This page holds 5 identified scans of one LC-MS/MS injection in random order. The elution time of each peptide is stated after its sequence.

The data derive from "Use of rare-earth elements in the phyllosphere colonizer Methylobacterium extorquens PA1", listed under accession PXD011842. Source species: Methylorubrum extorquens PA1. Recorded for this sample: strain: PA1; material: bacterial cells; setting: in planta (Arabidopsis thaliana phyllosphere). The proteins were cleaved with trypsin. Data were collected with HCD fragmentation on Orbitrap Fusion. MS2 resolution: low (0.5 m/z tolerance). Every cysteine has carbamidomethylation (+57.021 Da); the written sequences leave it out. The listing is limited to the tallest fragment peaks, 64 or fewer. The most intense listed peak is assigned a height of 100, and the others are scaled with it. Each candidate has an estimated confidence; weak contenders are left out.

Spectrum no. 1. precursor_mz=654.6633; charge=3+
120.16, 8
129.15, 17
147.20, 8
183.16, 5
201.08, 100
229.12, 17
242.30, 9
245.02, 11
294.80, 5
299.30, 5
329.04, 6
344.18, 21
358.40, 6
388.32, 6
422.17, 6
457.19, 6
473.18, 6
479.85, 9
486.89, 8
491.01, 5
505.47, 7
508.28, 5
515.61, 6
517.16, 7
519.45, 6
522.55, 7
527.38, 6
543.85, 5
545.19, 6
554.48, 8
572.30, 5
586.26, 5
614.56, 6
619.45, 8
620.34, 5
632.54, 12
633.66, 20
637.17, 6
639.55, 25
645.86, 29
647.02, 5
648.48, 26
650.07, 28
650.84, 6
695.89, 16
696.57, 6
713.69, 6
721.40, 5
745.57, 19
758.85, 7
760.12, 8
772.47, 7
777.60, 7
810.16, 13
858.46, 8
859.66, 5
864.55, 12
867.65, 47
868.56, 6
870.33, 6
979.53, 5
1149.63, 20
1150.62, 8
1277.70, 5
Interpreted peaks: 147.20 [y1 +K] | 388.32 [y3 +LQ] | 648.48 [y5 +ME] | 777.60 [y6 +E] | 864.55 [y7 +S] | 979.53 [y8 +D] | 1149.63 [y10 +GL] | 1277.70 [y11 +K] | 639.55 [y11++] | 695.89 [y12++ +L] | 745.57 [y13++ +V] | 810.16 [y14++ +E] | 867.65 [y15++ +D] | 229.12 [b2 +DL] | 344.18 [b3 +D] | 473.18 [b4 +E] | 572.30 [b5 +V] | 870.33 [b8 +LKG] | 129.15 [y1-H2O] | 858.46 [y15-H2O++] | 201.08 [a2] | 1150.62 [y10 iso1]
Interpretation: DLDEVLKGLDSEMELQK, confident, 99%
RT: 93.3 min

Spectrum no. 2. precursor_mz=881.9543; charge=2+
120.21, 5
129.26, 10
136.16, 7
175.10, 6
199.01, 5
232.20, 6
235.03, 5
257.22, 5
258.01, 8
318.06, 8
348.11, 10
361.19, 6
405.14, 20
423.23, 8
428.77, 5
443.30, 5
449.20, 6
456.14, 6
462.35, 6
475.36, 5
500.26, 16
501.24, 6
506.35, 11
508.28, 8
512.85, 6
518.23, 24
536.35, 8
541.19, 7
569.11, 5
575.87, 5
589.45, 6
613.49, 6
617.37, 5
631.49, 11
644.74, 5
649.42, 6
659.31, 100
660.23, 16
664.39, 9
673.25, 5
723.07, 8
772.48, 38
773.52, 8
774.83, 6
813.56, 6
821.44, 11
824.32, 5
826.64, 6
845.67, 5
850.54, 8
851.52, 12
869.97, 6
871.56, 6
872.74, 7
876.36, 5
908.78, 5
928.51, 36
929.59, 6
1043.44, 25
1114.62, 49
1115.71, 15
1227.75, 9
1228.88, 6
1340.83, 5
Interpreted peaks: 175.10 [y1 +R] | 232.20 [y2 +G] | 361.19 [y3 +E] | 475.36 [y4 +N] | 659.31 [y6 +PS] | 772.48 [y7 +L] | 871.56 [y8 +V] | 928.51 [y9 +G] | 1043.44 [y10 +D] | 1114.62 [y11 +A] | 1227.75 [y12 +I] | 1340.83 [y13 +L] | 423.23 [b4] | 536.35 [b5 +L] | 649.42 [b6 +I] | 405.14 [b4-H2O] | 518.23 [b5-H2O] | 631.49 [b6-H2O] | 508.28 [a5] | 120.21 [immonium F] | 660.23 [y6 iso1] | 773.52 [y7 iso1] | 929.59 [y9 iso1] | 1115.71 [y11 iso1] | 1228.88 [y12 iso1]
Interpretation: STSFLIADGVLPSNEGR, confident, 99%
RT: 75.1 min

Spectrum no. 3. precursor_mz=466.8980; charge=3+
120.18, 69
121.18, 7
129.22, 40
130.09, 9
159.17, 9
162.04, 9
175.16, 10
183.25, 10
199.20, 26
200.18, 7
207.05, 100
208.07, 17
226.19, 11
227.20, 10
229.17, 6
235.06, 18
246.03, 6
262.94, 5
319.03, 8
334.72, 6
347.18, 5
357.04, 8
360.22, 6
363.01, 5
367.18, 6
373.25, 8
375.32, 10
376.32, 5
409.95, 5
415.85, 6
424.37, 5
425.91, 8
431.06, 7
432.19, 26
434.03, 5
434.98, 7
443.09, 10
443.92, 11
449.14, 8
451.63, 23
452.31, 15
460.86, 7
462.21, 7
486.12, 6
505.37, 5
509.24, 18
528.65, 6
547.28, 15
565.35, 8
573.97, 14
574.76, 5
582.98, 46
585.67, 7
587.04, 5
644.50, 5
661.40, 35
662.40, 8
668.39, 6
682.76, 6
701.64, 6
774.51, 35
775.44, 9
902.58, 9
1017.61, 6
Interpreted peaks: 175.16 [y1 +R] | 432.19 [y3 +WA] | 547.28 [y4 +D] | 661.40 [y5 +N] | 774.51 [y6 +L] | 902.58 [y7 +K] | 451.63 [y7++] | 1017.61 [y8 +D] | 509.24 [y8++] | 582.98 [y9++ +F] | 235.06 [b2 +SF] | 229.17 [y2-NH3] | 573.97 [y9-H2O++] | 207.05 [a2] | 120.18 [immonium F] | 159.17 [immonium W] | 662.40 [y5 iso1] | 775.44 [y6 iso1]
Interpretation: SFFDKLNDWAR, confident, 99%
RT: 71.8 min

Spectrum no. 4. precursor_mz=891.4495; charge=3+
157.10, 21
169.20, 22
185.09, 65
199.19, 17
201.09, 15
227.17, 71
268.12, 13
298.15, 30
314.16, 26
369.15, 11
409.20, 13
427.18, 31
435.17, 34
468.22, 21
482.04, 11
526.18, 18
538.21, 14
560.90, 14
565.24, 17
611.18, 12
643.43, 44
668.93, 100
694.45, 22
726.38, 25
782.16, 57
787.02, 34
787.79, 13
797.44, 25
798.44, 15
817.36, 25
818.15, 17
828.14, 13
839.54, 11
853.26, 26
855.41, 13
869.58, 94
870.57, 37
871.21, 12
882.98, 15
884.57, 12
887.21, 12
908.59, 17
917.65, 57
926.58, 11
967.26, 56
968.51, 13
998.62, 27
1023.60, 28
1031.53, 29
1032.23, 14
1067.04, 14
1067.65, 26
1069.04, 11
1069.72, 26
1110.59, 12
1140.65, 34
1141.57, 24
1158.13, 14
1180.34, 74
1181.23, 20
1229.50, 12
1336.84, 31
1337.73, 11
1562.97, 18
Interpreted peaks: 643.43 [y6] | 869.58 [y8 +PE] | 998.62 [y9 +E] | 1069.72 [y10 +A] | 1140.65 [y11 +A] | 1336.84 [y13 +PV] | 1562.97 [y15 +PE] | 782.16 [y15++] | 817.36 [y16++ +A] | 853.26 [y17++ +A] | 917.65 [y18++ +E] | 967.26 [y19++ +V] | 1031.53 [y20++ +E] | 1067.04 [y21++ +A] | 1180.34 [y23++ +PE] | 185.09 [b2 +IA] | 314.16 [b3 +E] | 839.54 [b8] | 968.51 [b9 +E] | 1110.59 [b11 +AA] | 908.59 [y18-H2O++] | 668.93 [y13++ or b13++] | 870.57 [y8 iso1] | 1141.57 [y11 iso1] | 1337.73 [y13 iso1]
Interpretation: IAEPEAEVEAAPEPVAAEPEPAAEKK, confident, 99%
RT: 50.3 min

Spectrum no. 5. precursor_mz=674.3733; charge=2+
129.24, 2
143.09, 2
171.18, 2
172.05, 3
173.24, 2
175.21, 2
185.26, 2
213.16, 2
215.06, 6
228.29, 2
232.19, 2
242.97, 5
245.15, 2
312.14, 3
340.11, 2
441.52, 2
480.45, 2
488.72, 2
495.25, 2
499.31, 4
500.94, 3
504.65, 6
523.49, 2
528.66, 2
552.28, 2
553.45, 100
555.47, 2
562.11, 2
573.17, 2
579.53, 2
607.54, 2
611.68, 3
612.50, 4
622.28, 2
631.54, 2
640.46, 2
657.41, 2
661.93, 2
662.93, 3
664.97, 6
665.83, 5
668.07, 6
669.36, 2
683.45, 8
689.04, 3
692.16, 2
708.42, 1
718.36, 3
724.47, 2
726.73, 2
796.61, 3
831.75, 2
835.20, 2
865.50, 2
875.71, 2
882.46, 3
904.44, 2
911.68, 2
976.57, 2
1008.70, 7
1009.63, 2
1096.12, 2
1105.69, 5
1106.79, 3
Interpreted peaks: 232.19 [y2 +GR] | 499.31 [y5 +PVA] | 612.50 [y6 +L] | 683.45 [y7 +A] | 796.61 [y8 +L] | 1008.70 [y10 +PD] | 1105.69 [y11 +P] | 553.45 [y11++] | 172.05 [b3 +GGG] | 242.97 [b4 +A] | 340.11 [b5 +P] | 718.36 [b9-H2O] | 312.14 [a5] | 1009.63 [y10 iso1] | 1106.79 [y11 iso1]
Interpretation: GGGAPPDLALPVAGR, confident, 99%
RT: 59.6 min